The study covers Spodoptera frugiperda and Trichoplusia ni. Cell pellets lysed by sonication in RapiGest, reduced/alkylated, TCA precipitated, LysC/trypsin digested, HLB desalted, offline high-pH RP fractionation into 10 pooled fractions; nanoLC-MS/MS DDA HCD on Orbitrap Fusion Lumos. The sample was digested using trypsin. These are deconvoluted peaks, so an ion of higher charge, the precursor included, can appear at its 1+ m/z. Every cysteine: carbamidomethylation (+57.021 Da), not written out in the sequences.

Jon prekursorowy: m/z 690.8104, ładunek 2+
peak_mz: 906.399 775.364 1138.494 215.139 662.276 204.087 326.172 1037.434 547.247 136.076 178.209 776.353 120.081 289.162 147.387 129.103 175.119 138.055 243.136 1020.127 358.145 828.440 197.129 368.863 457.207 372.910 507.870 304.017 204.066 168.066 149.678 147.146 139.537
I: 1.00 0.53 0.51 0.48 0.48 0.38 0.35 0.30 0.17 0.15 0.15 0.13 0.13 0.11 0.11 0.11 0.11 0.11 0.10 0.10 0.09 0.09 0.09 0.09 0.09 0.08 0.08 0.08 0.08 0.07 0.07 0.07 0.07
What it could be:
1. ELTMMIDEENR - 99%
Modified residues: none
Precursor error: +0.1 ppm
Share of listed intensity explained: 65%
Bonds covered: 8 of 10
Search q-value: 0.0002
From protein: Eukaryotic translation initiation factor 4 gamma 3 isoform X1 (LOC113495640, A0A7E5VPR5)
Residues: 1130-1140
Residues the ladder does not order: E1-L2
Annotated peaks: y1 175.119 | a2 215.139 | b2 243.136 | y2 289.162 | b3-H2O 326.172 | b4-H2O 457.207 | y4 547.247 | y5 662.276 | y6 775.364 | y7 906.399 | y8 1037.434 | y9 1138.494